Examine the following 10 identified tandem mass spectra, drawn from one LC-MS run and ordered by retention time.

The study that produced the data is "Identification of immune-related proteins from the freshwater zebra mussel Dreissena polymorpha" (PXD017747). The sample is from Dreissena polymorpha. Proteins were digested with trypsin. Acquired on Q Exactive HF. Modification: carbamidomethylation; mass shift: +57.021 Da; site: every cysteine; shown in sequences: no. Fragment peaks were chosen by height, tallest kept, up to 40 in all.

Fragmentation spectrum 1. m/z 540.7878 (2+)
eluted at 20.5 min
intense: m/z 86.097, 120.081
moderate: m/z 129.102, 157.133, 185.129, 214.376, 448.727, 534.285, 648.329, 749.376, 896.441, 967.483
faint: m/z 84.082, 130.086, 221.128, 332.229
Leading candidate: IAFTNSDGKK - 99%
Calculated monoisotopic mass: 1079.5611 Da
Fragment assignments: 332.23 [y3], 534.29 [y5], 648.33 [y6], 749.38 [y7], 896.44 [y8], 448.73 [y8++], 967.48 [y9], 185.13 [b2], 129.10 [y1-H2O], 130.09 [y1-NH3], 157.13 [a2], 84.08 [immonium K-NH3], 86.10 [immonium L/I], 120.08 [immonium F]

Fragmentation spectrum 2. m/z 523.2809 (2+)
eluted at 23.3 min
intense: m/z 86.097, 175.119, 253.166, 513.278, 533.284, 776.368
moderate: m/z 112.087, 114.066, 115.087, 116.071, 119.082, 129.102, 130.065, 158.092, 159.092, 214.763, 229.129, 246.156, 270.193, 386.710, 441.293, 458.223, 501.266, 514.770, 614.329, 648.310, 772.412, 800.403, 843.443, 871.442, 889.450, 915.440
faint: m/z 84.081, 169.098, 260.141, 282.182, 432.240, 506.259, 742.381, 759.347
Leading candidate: LRQDTWAR - 99%
Calculated monoisotopic mass: 1044.5465 Da
Fragment assignments: 175.12 [y1], 246.16 [y2], 432.24 [y3], 533.28 [y4], 648.31 [y5], 776.37 [y6], 270.19 [b2], 513.28 [b4], 614.33 [b5], 800.40 [b6], 871.44 [b7], 158.09 [y1-NH3], 229.13 [y2-NH3], 759.35 [y6-NH3], 915.44 [y7-NH3], 458.22 [y7-NH3++], 253.17 [b2-NH3], 772.41 [a6], 843.44 [a7], 514.77 [precursor-NH3++], 86.10 [immonium L/I], 112.09 [immonium R-NH3], 159.09 [immonium W]

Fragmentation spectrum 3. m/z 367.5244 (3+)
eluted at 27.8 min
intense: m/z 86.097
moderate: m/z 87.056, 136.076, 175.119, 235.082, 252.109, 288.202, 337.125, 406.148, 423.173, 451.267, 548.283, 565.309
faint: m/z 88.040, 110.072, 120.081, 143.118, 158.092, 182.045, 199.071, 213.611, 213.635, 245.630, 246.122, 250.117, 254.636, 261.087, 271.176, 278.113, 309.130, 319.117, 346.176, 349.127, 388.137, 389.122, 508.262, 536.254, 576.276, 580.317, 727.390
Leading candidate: NHNGINYLR - 99%
Calculated monoisotopic mass: 1099.5523 Da
Fragment assignments: 175.12 [y1], 288.20 [y2], 451.27 [y3], 565.31 [y4], 252.11 [b2], 423.17 [b4], 536.25 [b5], 158.09 [y1-NH3], 271.18 [y2-NH3], 548.28 [y4-NH3], 235.08 [b2-NH3], 349.13 [b3-NH3], 406.15 [b4-NH3], 87.06 [a1], 508.26 [a5], 250.12 [internal-NY-CO], 278.11 [internal-NY], 309.13 [internal-HNG], 86.10 [immonium L/I], 110.07 [immonium H], 136.08 [immonium Y]

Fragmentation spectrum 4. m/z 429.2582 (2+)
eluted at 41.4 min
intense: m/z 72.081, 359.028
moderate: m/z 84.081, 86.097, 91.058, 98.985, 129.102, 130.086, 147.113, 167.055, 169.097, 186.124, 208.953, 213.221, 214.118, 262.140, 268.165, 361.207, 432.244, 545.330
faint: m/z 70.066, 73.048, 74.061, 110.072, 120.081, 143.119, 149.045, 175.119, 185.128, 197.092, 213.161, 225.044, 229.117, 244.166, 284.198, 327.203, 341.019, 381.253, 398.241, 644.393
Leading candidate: VNVLAVDK - 99%
Calculated monoisotopic mass: 856.5018 Da
Fragment assignments: 147.11 [y1], 262.14 [y2], 361.21 [y3], 432.24 [y4], 545.33 [y5], 644.39 [y6], 214.12 [b2], 129.10 [y1-H2O], 130.09 [y1-NH3], 197.09 [b2-NH3], 186.12 [a2], 185.13 [internal-LA], 213.16 [internal-VL], 284.20 [internal-VLA], 327.20 [internal-NVL], 398.24 [internal-NVLA], 72.08 [immonium V], 84.08 [immonium K-NH3], 86.10 [immonium L/I]

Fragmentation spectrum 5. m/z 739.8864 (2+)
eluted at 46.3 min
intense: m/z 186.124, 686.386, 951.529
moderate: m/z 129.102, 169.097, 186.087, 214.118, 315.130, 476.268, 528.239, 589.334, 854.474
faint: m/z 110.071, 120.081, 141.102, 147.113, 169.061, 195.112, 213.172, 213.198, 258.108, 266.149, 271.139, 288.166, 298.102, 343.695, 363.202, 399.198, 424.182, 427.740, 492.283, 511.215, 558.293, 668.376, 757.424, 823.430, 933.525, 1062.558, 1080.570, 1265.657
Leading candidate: NVGQEPPAPPPTFK - 99%
Calculated monoisotopic mass: 1477.7565 Da
Fragment assignments: 147.11 [y1], 492.28 [y4], 589.33 [y5], 686.39 [y6], 757.42 [y7], 854.47 [y8], 427.74 [y8++], 951.53 [y9], 476.27 [y9++], 1080.57 [y10], 1265.66 [y12], 214.12 [b2], 271.14 [b3], 399.20 [b4], 528.24 [b5], 129.10 [y1-H2O], 668.38 [y6-H2O], 933.53 [y9-H2O], 1062.56 [y10-H2O], 511.22 [b5-NH3], 186.12 [a2], 141.10 [internal-PA-CO], 169.10 [internal-PA], 186.09 [internal-GQ], 195.11 [internal-PP], 258.11 [internal-QE], 266.15 [internal-PPA], 315.13 [internal-GQE], 363.20 [internal-PPAP], 120.08 [immonium F]

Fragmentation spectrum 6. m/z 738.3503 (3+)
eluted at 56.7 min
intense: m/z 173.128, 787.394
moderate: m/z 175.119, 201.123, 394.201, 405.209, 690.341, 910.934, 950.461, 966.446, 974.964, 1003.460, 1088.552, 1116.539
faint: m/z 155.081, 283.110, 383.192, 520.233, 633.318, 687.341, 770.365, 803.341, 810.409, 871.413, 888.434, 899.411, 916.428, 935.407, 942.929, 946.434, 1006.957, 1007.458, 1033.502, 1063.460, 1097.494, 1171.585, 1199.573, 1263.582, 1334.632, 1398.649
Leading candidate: SIQSDRVCGLM(ox)YPGLDTER - 99%
Calculated monoisotopic mass: 2212.0253 Da
Fragment assignments: 175.12 [y1], 405.21 [y3], 520.23 [y4], 633.32 [y5], 690.34 [y6], 787.39 [y7], 394.20 [y7++], 950.46 [y8], 1097.49 [y9], 899.41 [y15++], 942.93 [y16++], 1006.96 [y17++], 201.12 [b2], 687.34 [b6], 946.43 [b8], 1003.46 [b9], 1116.54 [b10], 1263.58 [b11], 770.37 [y7-NH3], 910.93 [y16-CH4SO++], 974.96 [y17-CH4SO++], 173.13 [a2], 1088.55 [a10], 155.08 [internal-PG], 383.19 [internal-PGLD], 1007.46 [y17++ 13C]

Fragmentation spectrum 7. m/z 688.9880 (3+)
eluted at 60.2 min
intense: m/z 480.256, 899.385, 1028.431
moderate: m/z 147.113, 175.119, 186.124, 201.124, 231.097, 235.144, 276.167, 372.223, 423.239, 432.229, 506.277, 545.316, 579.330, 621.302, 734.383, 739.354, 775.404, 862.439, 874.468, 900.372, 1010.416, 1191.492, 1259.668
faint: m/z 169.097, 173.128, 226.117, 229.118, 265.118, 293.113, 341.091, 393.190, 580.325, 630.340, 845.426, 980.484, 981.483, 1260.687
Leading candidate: GKM(ox)VLTEVYECCVGFTR - 99%
Calculated monoisotopic mass: 2063.9479 Da
Fragment assignments: 175.12 [y1], 276.17 [y2], 423.24 [y3], 480.26 [y4], 579.33 [y5], 739.35 [y6], 899.39 [y7], 1028.43 [y8], 1191.49 [y9], 186.12 [b2], 432.23 [b4], 545.32 [b5], 775.40 [b7], 874.47 [b8], 1010.42 [y8-H2O], 169.10 [b2-NH3], 201.12 [internal-EV-CO], 229.12 [internal-EV], 231.10 [internal-TE], 265.12 [internal-YE-CO], 293.11 [internal-YE]

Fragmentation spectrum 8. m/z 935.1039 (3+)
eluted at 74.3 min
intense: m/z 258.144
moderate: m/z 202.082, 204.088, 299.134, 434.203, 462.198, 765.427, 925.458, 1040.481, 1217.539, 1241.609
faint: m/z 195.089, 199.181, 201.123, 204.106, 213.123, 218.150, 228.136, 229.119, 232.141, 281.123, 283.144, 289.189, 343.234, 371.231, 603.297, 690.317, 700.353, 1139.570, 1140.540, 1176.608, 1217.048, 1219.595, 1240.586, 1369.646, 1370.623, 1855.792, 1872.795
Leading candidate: SGLIPSNYVEENMETVDCPLHEAAK - 90%
Calculated monoisotopic mass: 2802.2840 Da
Fragment assignments: 218.15 [y2], 289.19 [y3], 765.43 [y7], 925.46 [y8], 1040.48 [y9], 1139.57 [y10], 1240.59 [y11], 1369.65 [y12], 1872.80 [y16], 1217.05 [y21++], 258.14 [b3], 371.23 [b4], 201.12 [y2-NH3], 1855.79 [y16-NH3], 343.23 [a4], 202.08 [internal-SN], 229.12 [internal-VE], 281.12 [internal-PSN-H2O], 299.13 [internal-PSN], 462.20 [internal-PSNY]

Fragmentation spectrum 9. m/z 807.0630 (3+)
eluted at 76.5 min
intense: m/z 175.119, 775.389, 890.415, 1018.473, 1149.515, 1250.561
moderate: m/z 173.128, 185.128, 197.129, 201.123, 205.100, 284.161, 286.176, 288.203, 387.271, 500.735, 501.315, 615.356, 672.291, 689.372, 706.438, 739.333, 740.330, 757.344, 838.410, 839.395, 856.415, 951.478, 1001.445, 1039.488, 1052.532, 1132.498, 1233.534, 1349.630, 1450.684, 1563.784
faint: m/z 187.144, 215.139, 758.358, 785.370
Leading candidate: ALTDAGNNVLTVTMQDCNNVIR - 99%
Calculated monoisotopic mass: 2418.1631 Da
Fragment assignments: 175.12 [y1], 288.20 [y2], 387.27 [y3], 501.32 [y4], 615.36 [y5], 775.39 [y6], 890.42 [y7], 1018.47 [y8], 1149.52 [y9], 1250.56 [y10], 1349.63 [y11], 1450.68 [y12], 185.13 [b2], 286.18 [b3], 757.34 [b8], 856.42 [b9], 758.36 [y6-NH3], 1001.45 [y8-NH3], 500.74 [y8-H2O++], 1233.53 [y10-NH3], 739.33 [b8-H2O], 838.41 [b9-H2O], 839.40 [b9-NH3], 1052.53 [b11-H2O], 173.13 [internal-TV-CO], 187.14 [internal-LT-CO], 197.13 [internal-LT-H2O], 201.12 [internal-TV], 215.14 [internal-LT]

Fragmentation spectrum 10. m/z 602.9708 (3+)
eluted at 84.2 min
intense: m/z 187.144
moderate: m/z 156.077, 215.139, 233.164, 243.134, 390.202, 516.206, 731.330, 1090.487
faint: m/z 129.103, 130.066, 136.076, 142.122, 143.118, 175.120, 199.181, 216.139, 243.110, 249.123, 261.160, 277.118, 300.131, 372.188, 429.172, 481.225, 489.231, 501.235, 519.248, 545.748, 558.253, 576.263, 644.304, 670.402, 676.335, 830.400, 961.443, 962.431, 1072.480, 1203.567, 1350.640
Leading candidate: TIIEFIEMVSKSEGSH - 99%
Calculated monoisotopic mass: 1805.8870 Da
Fragment assignments: 156.08 [y1], 243.11 [y2], 300.13 [y3], 429.17 [y4], 516.21 [y5], 644.30 [y6], 731.33 [y7], 830.40 [y8], 961.44 [y9], 481.23 [y9++], 1090.49 [y10], 545.75 [y10++], 1203.57 [y11], 1350.64 [y12], 215.14 [b2], 1072.48 [y10-H2O], 187.14 [a2], 233.16 [internal-FI-CO], 243.13 [internal-IE], 249.12 [internal-EF-CO], 261.16 [internal-FI], 277.12 [internal-EF], 390.20 [internal-IEF], 519.25 [internal-EFIE]